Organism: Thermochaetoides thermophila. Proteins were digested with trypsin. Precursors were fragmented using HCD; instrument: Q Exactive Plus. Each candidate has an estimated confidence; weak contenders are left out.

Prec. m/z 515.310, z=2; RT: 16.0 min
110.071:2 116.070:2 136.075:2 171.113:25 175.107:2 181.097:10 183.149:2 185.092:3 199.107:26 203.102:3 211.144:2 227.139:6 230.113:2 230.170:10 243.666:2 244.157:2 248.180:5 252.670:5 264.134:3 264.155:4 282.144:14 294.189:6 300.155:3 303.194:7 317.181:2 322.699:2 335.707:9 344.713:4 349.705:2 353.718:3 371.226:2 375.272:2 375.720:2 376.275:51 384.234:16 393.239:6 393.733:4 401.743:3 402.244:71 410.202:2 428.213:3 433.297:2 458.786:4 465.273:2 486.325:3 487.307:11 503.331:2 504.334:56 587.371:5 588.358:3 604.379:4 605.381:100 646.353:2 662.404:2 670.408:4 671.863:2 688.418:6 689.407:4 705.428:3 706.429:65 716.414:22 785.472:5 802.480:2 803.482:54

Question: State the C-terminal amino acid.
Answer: Lysine [K].

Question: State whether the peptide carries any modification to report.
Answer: Yes, it is modified: acetylation on the N-terminus and a TMT 6/10/11-plex tag on K7.

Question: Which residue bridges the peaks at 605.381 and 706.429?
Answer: Subtraction gives 101.048, which matches the residue mass of threonine (T) (101.048).

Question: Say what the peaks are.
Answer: 376.275 [y1 +K[+229.1629]], 504.334 [y2 +Q], 605.381 [y3 +T], 706.429 [y4 +T], 353.718 [y4++], 803.482 [y5 +P], 402.244 [y5++], 458.786 [y6++ +L], 227.139 [b2 +[+42.0106]-AL], 486.325 [y2-H2O], 487.307 [y2-NH3], 587.371 [y3-H2O], 588.358 [y3-NH3], 688.418 [y4-H2O], 689.407 [y4-NH3], 344.713 [y4-H2O++], 785.472 [y5-H2O], 393.239 [y5-H2O++], 393.733 [y5-NH3++], 171.113 [internal PT-CO], 175.107 [internal TT-CO], 181.097 [internal PT-H2O], 183.149 [internal LP-CO], 185.092 [internal TT-H2O], 199.107 [internal PT], 203.102 [internal TT], 211.144 [internal LP], 230.113 [internal TQ], 282.144 [internal PTT-H2O], 300.155 [internal PTT], 428.213 [internal PTTQ], 230.170 [tag ion]

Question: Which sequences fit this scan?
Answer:
- [+42.0106]-ALPTTQK[+229.1629]	0.99

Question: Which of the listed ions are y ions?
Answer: y1, y2, y3, y4, y5 and y6.

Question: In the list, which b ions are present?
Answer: b2.